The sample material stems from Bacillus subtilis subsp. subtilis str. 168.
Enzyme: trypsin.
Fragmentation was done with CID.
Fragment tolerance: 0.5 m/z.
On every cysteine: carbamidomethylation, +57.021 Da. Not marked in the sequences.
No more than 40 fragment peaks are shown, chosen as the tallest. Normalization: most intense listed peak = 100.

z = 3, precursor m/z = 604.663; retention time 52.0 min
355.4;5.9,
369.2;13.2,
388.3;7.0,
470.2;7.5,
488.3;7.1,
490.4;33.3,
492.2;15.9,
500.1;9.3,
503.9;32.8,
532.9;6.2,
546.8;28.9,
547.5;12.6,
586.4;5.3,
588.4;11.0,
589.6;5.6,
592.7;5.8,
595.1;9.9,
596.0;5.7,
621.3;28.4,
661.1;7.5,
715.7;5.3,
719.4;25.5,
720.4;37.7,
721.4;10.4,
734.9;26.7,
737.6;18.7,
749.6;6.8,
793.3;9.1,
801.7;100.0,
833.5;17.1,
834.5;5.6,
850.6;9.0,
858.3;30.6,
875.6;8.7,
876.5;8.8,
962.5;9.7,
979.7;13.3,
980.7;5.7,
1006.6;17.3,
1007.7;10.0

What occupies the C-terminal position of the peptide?
K, that is, lysine.

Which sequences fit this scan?
PLGDRVVIELVESEEK
Estimated confidence: 0.99
Close rivals: none close

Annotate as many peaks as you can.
{"369.2": "b7 2+", "490.4": "b9 2+", "492.2": "y4", "546.8": "b10 2+", "621.3": "y5", "661.1": "b12 2+", "715.7": "y12 2+", "719.4": "b7-H2O", "720.4": "y6", "721.4": "y6 isotope", "737.6": "b7", "801.7": "y14 2+", "833.5": "y7", "834.5": "y7 isotope", "850.6": "b8", "858.3": "y15 2+", "962.5": "y8", "979.7": "b9", "980.7": "b9 isotope"}

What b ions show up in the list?
b7, b8, b9, b10 and b12.

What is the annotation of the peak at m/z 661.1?
The ion at m/z 661.1 is b12 2+, corresponding to the first 12 residues (PLGDRVVIELVE), charge 2+.

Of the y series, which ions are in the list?
y4, y5, y6, y7, y8, y12, y14 and y15.